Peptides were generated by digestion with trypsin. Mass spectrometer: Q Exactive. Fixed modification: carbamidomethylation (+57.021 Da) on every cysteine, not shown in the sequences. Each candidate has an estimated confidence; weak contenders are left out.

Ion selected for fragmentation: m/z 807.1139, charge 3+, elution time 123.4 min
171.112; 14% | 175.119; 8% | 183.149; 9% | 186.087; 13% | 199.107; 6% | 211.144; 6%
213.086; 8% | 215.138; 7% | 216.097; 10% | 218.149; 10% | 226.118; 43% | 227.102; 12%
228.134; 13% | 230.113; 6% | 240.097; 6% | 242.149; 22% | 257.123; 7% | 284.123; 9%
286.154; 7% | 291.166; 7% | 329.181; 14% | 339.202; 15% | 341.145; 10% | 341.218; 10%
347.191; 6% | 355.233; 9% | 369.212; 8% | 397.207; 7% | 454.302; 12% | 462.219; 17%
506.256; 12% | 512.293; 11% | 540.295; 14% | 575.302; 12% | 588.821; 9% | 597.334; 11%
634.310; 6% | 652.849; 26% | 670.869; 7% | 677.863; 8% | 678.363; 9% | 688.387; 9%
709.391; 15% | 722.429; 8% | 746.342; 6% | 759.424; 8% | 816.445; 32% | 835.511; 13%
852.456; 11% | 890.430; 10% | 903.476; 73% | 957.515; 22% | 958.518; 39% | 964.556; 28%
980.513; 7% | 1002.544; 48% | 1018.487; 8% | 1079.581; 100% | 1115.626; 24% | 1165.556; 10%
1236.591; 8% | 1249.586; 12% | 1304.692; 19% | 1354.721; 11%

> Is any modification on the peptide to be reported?
No, there is none to report.

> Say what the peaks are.
  218.149 y2 +AK
  347.191 y3 +E
  462.219 y4 +D
  575.302 y5 +I
  688.387 y6 +L
  759.424 y7 +A
  816.445 y8 +G
  903.476 y9 +S
  1002.544 y10 +V
  1115.626 y11 +L
  670.869 y13++ +PQ
  228.134 b2 +VQ
  512.293 b4 +QR
  722.429 b6 +PL
  835.511 b7 +L
  964.556 b8 +E
  1079.581 b9 +D
  540.295 b9++
  588.821 b10++ +P
  1304.692 b11 +Q
  652.849 b11++
  709.391 b12++ +L
  329.181 y3-H2O
  183.149 int. PL-CO
  211.144 int. PL
  213.086 int. DP
  216.097 int. SGA
  226.118 int. PQ
  242.149 int. QL
  257.123 int. QQ
  339.202 int. PQL
  341.145 int. DPQ
  341.218 int. QLV
  355.233 int. GALI

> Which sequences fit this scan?
VQQRPLLEDPQLVSGALIDEAK
Probability: 0.99

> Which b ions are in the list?
b2, b4, b6, b7, b8, b9, b10, b11 and b12.

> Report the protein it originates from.
Kelch like family member 10 (KLHL10, A0A671UL14), residues 47 to 68; the same sequence is also encoded elsewhere (other genes: 8).